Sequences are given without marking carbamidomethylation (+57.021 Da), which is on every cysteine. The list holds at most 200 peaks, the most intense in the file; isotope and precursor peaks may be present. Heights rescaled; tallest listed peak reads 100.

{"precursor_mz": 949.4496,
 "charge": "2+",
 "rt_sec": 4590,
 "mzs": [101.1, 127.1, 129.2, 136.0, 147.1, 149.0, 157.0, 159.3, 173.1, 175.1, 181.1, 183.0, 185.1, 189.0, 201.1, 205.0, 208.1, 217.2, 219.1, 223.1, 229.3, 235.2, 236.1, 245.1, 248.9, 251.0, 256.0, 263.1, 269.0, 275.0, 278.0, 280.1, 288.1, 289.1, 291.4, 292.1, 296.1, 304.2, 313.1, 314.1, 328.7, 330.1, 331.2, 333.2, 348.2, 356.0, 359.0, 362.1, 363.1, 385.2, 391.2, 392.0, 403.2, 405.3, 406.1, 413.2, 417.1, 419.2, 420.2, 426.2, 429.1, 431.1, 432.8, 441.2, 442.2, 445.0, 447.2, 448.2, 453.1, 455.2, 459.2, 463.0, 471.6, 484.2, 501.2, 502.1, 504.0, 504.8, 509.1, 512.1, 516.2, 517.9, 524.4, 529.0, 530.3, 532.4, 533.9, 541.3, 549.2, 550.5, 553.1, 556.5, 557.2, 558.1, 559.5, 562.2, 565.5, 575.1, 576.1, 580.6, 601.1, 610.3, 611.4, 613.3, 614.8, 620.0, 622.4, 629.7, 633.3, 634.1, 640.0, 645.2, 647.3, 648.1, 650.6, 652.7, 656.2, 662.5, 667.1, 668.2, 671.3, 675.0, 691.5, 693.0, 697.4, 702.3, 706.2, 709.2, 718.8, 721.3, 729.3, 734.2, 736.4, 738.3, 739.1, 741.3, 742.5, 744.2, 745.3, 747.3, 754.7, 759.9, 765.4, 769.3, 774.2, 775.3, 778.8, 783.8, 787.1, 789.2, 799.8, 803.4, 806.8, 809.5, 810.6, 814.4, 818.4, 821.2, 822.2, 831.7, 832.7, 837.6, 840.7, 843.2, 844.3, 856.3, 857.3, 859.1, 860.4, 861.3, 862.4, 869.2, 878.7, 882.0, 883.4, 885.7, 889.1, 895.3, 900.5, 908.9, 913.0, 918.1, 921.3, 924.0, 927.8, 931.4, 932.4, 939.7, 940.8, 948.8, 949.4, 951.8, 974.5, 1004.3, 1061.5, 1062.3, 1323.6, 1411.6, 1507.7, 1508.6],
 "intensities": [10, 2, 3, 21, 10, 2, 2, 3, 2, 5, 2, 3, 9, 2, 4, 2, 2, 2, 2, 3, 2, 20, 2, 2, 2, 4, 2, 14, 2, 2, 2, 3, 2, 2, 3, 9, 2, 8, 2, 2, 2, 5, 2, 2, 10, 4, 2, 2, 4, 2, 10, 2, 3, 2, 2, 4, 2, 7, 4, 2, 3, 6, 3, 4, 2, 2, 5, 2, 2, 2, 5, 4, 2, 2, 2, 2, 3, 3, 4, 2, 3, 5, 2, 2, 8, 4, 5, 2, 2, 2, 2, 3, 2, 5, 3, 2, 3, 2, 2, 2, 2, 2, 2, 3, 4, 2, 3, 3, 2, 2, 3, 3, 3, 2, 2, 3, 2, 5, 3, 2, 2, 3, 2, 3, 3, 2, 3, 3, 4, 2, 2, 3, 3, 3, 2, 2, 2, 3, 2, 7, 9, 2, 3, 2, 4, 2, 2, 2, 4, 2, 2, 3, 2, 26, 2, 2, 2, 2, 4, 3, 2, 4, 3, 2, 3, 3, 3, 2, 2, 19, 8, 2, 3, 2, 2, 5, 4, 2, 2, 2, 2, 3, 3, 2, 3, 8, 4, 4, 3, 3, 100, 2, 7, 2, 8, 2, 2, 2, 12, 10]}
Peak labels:
136.0 imm Y
157.0 y(1)-H2O
175.1 y(1)
235.2 a(2)
245.1 b(2)-H2O
263.1 b(2)
304.2 y(2)
363.1 a(3)
391.2 b(3)
392.0 b(3) M+1
633.3 y(5)
662.5 y(11)(2+)
721.3 b(6)-NH3
729.3 y(6)-H2O
738.3 b(6)
747.3 y(6)
754.7 y(13)(2+)
809.5 a(7) or y(14)-H2O(2+)
818.4 y(14)(2+)
844.3 y(7)-NH3
861.3 y(7)
862.4 y(7) M+1
974.5 y(8)
1061.5 y(9)
1062.3 y(9) M+1
1323.6 y(11)
1507.7 y(13)
1508.6 y(13) M+1
Best hit: VYQPSYVSINNEAEER
Assignment confidence: high
Modifications: none; Elemental formula: C82H124N22O30; Theoretical neutral mass: 1896.8854 Da; Mass error: -0.4 ppm; Explained intensity: 27%; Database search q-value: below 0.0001; Observed mass: 1896.885 Da

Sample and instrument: Source species: Mus musculus. Sample conditions: material: foetal testis; time: embryonic day 16.5; genotype: Spocd1 HA-tagged (Spocd1HA/+); treatment: benzonase; extract: anti-HA immunoprecipitation. For digestion, trypsin was used. The instrument in this experiment was Orbitrap Fusion Lumos; ions were fragmented by HCD. Expect fragment mass errors of up to 0.5 m/z.